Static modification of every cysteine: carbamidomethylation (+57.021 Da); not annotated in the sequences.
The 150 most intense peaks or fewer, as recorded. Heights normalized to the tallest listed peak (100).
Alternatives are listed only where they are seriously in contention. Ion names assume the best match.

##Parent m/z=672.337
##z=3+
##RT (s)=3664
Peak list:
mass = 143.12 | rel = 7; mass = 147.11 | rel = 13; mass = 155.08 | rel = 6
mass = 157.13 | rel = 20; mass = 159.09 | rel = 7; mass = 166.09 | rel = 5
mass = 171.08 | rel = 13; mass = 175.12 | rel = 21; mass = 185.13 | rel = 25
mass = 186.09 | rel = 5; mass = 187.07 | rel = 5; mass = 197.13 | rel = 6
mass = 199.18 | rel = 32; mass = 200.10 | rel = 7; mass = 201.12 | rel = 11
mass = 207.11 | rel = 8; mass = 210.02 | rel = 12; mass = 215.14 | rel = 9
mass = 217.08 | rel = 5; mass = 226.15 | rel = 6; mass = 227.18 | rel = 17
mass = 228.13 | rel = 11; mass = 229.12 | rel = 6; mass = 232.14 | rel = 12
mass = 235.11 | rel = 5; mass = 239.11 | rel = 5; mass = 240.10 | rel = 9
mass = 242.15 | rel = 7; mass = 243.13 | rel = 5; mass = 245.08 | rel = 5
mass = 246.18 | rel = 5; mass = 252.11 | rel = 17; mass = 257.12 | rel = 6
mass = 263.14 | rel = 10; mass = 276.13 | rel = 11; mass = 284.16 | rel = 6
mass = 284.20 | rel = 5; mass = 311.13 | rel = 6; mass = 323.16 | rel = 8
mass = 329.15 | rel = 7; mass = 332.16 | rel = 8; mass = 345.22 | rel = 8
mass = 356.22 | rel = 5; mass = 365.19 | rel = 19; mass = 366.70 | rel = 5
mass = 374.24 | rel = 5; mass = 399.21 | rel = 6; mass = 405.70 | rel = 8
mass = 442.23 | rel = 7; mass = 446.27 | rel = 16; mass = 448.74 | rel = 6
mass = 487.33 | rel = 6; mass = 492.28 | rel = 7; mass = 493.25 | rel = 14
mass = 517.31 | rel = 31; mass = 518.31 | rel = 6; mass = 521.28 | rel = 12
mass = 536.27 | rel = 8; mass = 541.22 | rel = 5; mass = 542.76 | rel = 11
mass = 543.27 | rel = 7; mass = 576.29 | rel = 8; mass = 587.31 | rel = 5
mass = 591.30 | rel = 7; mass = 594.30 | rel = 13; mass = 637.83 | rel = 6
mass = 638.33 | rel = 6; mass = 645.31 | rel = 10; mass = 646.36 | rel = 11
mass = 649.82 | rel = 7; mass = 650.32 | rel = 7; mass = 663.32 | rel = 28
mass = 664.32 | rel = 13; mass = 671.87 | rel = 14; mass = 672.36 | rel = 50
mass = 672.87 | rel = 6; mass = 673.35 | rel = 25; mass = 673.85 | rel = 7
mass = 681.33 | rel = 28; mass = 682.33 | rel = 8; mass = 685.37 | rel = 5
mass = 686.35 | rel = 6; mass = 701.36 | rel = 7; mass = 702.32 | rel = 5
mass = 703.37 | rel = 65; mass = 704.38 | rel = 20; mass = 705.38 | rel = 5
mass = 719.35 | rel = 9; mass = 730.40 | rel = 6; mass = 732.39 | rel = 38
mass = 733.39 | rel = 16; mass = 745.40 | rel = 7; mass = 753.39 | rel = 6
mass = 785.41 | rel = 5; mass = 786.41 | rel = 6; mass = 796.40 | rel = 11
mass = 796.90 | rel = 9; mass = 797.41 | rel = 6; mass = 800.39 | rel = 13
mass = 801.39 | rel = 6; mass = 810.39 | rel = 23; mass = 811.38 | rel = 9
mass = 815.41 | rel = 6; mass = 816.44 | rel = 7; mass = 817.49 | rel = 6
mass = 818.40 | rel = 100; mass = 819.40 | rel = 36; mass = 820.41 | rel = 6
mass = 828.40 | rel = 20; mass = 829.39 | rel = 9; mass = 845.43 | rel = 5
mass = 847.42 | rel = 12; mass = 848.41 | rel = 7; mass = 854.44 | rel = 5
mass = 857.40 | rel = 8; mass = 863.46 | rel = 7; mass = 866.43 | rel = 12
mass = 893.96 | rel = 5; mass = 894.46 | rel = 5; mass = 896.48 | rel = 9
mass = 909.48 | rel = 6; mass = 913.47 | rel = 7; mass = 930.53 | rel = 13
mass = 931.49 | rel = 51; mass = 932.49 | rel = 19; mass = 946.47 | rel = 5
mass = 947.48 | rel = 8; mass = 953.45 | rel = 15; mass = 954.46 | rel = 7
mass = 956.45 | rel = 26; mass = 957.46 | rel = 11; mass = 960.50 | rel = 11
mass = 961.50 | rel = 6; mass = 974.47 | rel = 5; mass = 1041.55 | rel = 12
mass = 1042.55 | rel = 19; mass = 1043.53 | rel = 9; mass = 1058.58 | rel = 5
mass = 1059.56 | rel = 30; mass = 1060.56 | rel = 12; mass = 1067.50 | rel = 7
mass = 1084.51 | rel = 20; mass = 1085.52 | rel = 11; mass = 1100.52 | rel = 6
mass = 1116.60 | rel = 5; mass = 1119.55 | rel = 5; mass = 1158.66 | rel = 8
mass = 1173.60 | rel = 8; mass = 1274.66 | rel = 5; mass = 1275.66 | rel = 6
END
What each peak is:
175.12  y1
232.14  y2
345.22  y3
446.27  y4
517.31  y5
646.36  y6
703.37  y7
818.40  y8
252.11  b2
365.19  b3
493.25  b4
594.30  b5
681.33  b6
828.40  b7
956.45  b8
1084.51  b9
542.76  b9^2
685.37  y7-H2O
686.35  y7-NH3
800.39  y8-H2O
913.47  y9-H2O
576.29  b5-H2O
663.32  b6-H2O
332.16  b6-H2O^2
810.39  b7-H2O
405.70  b7-H2O^2
1067.50  b9-NH3
187.07  GE internal
197.13  TI-H2O internal
201.12  LN[+0.9840]-CO internal
207.11  SF-CO internal
215.14  TI internal
229.12  LN[+0.9840] internal
235.11  SF internal
242.15  IQ internal
257.12  QQ internal
276.13  FQ internal
518.31  y5 M+1
543.27  b9^2 M+1
664.32  b6-H2O M+1
682.33  b6 M+1
704.38  y7 M+1
705.38  y7 M+2
819.40  y8 M+1
820.41  y8 M+2
829.39  b7 M+1
957.46  b8 M+1
1085.52  b9 M+1
Candidate: NHIQTSFQQLN[+0.9840]GEATIGR
Chance of being right: 0.99
Alternative assignments: none
PTMs: deamidation on N11 | Molecular formula: C85H135N27O30 | Cleavages seen: 16 of 17 | From protein: Collagen alpha-5(VI) chain (COL6A5, A8TX70) | Taxon: Homo sapiens | Observed mass: 2013.989 Da | Residues whose order the peaks leave open: N1-H2

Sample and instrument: Organism: Homo sapiens. The sample: material: lung tissue; clinical group: adjacent non-malignant lung tissue; method: nanoLC-MS/MS, Q Exactive Plus, data-dependent, label-free. For digestion, trypsin was used. Peptide fragmentation: HCD.